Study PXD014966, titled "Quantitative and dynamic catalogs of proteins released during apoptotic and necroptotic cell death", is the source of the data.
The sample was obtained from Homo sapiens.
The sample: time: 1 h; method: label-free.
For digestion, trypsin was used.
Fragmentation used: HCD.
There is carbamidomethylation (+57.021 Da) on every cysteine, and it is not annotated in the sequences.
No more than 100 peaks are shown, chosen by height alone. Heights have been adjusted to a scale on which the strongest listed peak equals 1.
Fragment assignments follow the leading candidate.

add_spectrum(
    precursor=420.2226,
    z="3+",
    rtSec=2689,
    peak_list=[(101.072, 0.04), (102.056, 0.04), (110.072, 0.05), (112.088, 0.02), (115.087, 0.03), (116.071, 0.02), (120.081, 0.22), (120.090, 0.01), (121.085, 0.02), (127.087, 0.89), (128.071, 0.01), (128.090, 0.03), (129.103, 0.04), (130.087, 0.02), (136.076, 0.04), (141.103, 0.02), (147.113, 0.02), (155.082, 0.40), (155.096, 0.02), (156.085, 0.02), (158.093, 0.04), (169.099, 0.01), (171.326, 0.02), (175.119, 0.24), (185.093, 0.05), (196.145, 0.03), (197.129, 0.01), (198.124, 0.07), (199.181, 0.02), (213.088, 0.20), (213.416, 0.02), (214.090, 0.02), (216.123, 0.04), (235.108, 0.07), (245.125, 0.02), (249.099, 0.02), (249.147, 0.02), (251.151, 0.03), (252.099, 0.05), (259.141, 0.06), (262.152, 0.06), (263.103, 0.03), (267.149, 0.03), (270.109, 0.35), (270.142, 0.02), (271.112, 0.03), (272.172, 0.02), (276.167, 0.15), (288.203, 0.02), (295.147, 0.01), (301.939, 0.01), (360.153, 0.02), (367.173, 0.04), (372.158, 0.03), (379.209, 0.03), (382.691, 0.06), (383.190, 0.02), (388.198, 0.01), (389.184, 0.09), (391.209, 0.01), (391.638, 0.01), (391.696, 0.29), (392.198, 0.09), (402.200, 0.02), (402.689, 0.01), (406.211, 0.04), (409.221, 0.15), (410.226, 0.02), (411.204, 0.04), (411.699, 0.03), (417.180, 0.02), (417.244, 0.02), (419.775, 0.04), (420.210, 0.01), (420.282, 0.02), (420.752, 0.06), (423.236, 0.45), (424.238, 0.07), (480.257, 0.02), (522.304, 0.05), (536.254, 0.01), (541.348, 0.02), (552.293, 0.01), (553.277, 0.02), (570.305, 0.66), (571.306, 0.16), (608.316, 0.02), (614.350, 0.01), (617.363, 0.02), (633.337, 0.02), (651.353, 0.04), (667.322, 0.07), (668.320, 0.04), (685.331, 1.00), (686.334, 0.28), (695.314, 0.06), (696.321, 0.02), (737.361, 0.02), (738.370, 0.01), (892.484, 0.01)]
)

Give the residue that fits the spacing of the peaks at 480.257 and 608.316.
Gap of 128.059 observed, consistent with residue mass 128.059 for glutamine (Q).

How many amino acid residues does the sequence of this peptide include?
10 residues long.

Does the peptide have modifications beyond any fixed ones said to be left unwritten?
The answer is no.

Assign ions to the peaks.
ion	m/z
imm. Q	101.072
imm. E	102.056
imm. H	110.072
imm. R-17	112.088
imm. F	120.081
imm. F 13C	121.085
y1-17	158.093
y1	175.119
b2-17	213.088
b2-17 13C	214.090
y2-17	245.125
y2	262.152
b3	367.173
internal QHL	379.209
y3-18	391.209
y3	409.221
y3 13C	410.226
b4	480.257
y4	522.304
y9-18^2+	570.305
b5	608.316
y5-18	633.337
y5	651.353
b6	737.361
b6 13C	738.370
y7	892.484

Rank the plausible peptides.
TQHLQELFSR
How sure: 0.99